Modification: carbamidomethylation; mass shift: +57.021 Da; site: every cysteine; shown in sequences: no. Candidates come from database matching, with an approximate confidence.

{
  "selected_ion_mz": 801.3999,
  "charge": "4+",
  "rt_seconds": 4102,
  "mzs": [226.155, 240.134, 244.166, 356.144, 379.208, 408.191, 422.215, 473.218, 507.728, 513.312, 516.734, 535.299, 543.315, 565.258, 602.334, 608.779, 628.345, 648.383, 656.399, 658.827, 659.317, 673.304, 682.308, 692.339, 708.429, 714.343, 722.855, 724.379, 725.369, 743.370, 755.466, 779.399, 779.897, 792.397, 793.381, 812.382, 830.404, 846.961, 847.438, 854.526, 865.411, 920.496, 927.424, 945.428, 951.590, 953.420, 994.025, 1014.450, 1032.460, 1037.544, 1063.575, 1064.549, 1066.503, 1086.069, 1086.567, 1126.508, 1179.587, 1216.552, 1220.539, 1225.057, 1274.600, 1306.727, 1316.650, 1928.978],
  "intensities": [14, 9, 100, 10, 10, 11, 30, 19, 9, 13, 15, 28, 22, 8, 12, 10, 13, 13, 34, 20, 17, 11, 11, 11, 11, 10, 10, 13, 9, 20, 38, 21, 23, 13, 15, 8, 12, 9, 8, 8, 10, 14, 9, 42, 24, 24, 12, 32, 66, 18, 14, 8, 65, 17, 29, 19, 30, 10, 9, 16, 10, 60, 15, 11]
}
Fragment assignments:
mz,ion
226.155,y_2-H2O
244.166,y_2
356.144,internal-PEE
473.218,b_8²⁺
507.728,b_9-H2O²⁺
513.312,b_4
516.734,b_9²⁺
543.315,y_5
565.258,b_10²⁺
608.779,b_11²⁺
628.345,b_5
656.399,y_6
673.304,b_12-H2O²⁺
682.308,b_12²⁺
724.379,y_19³⁺
725.369,b_6-H2O
743.370,b_6
755.466,y_7
812.382,b_7-H2O
830.404,b_7
846.961,y_15²⁺
854.526,y_8
920.496,y_16²⁺
927.424,b_8-H2O
945.428,b_8
951.590,y_9
994.025,y_17²⁺
1014.450,b_9-H2O
1032.460,b_9
1037.544,y_18²⁺
1086.069,y_19²⁺
1086.567,y_19²⁺ 13C
1126.508,b_19²⁺
1216.552,b_11
1306.727,y_12
Rank 1: RKLDDDSDSPSFFEEKPEEPVVLALDPK
P(correct): 99%
Modifications: none
Formula: C142H220N34O50
Calculated monoisotopic mass: 3201.5718 Da
Precursor mass error: -0.4 ppm
Intensity explained: 61%
Cleavages seen: 17 of 27
Species: Homo sapiens
Neutral mass: 3201.570 Da
Stretches of unproven order: R1-D4, E14-K16, P17-E19, A24-D26, P27-K28

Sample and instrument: Organism(s): Homo sapiens. Recorded for this sample: strain: U2OS; treatment: untreated; time: 0 h; extract: His10-SUMO-2 conjugate purification (denaturing). The protease here was trypsin. Peptides were fragmented with HCD.